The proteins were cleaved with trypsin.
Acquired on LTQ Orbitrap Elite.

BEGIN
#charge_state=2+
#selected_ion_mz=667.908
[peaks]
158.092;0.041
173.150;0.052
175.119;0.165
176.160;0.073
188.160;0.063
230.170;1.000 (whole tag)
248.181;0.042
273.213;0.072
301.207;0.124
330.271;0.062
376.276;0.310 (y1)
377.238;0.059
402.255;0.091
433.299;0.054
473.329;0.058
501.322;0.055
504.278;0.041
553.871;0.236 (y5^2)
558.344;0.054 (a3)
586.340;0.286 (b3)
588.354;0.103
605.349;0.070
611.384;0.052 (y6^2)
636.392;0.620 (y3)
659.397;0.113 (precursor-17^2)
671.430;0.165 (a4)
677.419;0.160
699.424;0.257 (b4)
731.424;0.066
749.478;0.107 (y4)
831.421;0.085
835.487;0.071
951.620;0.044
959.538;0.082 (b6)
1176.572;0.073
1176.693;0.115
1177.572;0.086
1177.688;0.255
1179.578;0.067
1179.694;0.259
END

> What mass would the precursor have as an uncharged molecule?
With 1.00728 as the proton mass, (m/z − 1.00728) × 2 = 1333.801 Da.

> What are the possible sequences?
1. (+42.01)-ADK(+229.16)LPYK(+229.16) [0.98]

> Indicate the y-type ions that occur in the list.
y1, y3, y4, y5 and y6.

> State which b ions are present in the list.
b3, b4 and b6.